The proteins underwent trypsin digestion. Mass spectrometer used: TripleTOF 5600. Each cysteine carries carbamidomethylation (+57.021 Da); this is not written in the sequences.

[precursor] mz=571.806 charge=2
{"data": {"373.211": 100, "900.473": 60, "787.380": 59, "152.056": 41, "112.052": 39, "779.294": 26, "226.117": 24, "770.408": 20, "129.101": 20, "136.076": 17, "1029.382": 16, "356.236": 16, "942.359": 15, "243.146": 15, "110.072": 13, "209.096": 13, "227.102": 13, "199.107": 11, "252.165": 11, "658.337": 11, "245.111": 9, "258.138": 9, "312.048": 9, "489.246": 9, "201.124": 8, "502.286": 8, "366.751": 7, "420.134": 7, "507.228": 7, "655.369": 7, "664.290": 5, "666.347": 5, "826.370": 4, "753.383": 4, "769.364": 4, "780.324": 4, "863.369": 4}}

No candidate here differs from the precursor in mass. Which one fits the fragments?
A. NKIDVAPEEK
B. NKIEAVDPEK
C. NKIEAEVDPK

NKIEAVDPEK, candidate B. Ion matches (b and y): 4 for A, 8 for B and 5 for C.

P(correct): 0.99
Peak identities: {"373.211": "y3", "658.337": "y6", "787.380": "y7", "900.473": "y8", "243.146": "b2", "356.236": "b3", "655.369": "b6", "770.408": "b7", "769.364": "y7-H2O", "226.117": "b2-NH3", "753.383": "b7-NH3", "199.107": "PE-CO internal", "227.102": "PE internal"}